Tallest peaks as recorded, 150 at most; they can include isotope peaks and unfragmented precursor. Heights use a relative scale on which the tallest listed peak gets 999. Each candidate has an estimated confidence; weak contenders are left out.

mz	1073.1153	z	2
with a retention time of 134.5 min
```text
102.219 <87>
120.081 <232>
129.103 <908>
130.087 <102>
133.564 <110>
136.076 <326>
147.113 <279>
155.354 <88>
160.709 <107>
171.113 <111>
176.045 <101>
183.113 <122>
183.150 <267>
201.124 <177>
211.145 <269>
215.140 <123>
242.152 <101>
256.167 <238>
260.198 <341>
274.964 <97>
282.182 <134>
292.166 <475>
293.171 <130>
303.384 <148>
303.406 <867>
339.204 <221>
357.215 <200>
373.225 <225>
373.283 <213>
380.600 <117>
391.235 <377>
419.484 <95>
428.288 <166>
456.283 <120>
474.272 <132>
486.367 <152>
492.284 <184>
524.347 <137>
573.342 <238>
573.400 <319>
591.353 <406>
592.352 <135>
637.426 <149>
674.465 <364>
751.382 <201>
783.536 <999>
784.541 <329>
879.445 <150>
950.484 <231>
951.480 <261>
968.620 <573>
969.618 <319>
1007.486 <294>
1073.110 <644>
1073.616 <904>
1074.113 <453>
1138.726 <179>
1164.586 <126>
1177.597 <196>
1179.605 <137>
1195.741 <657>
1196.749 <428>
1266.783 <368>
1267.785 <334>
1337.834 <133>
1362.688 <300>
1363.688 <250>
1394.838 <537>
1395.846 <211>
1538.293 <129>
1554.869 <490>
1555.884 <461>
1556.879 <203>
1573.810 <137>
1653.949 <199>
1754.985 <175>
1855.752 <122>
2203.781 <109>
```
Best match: YKVTVC[Carbamidomethyl]GAAGGIGQPLSLLLK
P(correct): 99%
Modifications: carbamidomethylation on C6 | Elemental formula: C97H165N25O27S | Explained intensity: 79% | Protein: Malate dehydrogenase, mitochondrial (Mdh2, Q9VEB1) | Location: 25-45 | Organism: Drosophila melanogaster | Stretches of unproven order: Y1-K2, G11-I12, G13-Q14, P15-L16
Ions assigned: 147.113: y1, 260.198: y2, 373.283: y3, 486.367: y4, 573.400: y5, 783.536: y7, 968.620: y9, 1138.726: y11, 1195.741: y12, 1266.783: y13, 1337.834: y14, 1394.838: y15, 1554.869: y16, 1653.949: y17, 1754.985: y18, 292.166: b2, 391.235: b3, 492.284: b4, 591.353: b5, 751.382: b6, 879.445: b8, 950.484: b9, 1177.597: b12, 1362.688: b14, 129.103: y1-H2O, 130.087: y1-NH3, 373.225: b3-H2O, 474.272: b4-H2O, 573.342: b5-H2O, 1073.110: p++, 171.113: int GI, 183.113: int VT-H2O, 183.150: int PL-CO, 201.124: int VT, 211.145: int PL, 339.204: int QPL, 428.288: int KVTV, 524.347: int PLSLL, 637.426: int PLSLLL, 136.076: Imm-Y, 293.171: b2 13C, 592.352: b5 13C, 784.541: y7 13C, 951.480: b9 13C, 969.618: y9 13C, 1073.616: p++ 13C, 1074.113: p++ 13C2, 1196.749: y12 13C, 1267.785: y13 13C, 1363.688: b14 13C, 1395.846: y15 13C, 1555.884: y16 13C, 1556.879: y16 13C2

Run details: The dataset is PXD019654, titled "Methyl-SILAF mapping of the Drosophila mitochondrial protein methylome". Origin (species): Drosophila melanogaster. Proteolysis: trypsin. Fragmented using HCD.